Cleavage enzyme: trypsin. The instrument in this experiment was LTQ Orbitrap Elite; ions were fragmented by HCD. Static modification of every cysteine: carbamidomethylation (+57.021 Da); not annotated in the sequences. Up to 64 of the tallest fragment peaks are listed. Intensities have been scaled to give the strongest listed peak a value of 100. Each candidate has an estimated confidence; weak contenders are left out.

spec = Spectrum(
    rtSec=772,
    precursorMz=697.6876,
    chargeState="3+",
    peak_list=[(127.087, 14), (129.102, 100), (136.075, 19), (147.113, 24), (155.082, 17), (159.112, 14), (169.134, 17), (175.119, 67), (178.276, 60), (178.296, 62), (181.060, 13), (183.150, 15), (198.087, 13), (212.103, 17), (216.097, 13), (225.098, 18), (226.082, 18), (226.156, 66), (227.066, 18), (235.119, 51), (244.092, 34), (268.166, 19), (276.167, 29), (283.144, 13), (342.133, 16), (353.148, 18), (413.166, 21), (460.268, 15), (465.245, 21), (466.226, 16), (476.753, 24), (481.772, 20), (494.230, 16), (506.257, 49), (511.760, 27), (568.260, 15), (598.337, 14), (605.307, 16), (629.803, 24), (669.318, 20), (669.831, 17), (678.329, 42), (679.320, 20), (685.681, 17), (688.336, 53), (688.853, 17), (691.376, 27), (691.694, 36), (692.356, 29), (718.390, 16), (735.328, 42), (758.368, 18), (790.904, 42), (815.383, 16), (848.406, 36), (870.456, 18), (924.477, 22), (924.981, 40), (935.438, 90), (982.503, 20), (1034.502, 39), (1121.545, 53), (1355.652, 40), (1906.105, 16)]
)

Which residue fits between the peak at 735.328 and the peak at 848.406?
The residue matching the gap of 113.078 is leucine or isoleucine (L/I), residue mass 113.084.

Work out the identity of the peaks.
127.087: internal GP-CO
155.082: internal GP
175.119: y1+
216.097: a2+
225.098: internal HS
226.082: b2-H2O+
226.156: internal PK
227.066: b2-NH3+
235.119: internal PH
244.092: b2+
268.166: internal GPL
276.167: y2+
460.268: internal PKPH
476.753: b9-H2O++
494.230: b5-NH3+
506.257: y4+
629.803: y11++
669.318: y12-H2O++
678.329: y12++
691.694: p-H2O+++
718.390: b7-H2O+
735.328: y6+
790.904: y14++
848.406: y7+
924.477: y17++
924.981: y17++ isotope
935.438: y8+
1034.502: y9+
1121.545: y10+
1355.652: y12+

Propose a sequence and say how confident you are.
QDGPLPKPHSVSLNDTETR
Reliability: 99%
Also possible: n/a

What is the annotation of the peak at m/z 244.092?
The identity of the m/z 244.092 peak is b2+: the first 2 residues (QD), charge 1+.

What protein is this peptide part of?
Vesicle-associated membrane protein-associated protein A (Vapa, Q9WV55), residues 155 to 173.

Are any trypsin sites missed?
Zero.

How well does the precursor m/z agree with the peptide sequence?
Calculated m/z: 697.6870; error: +0.8 ppm.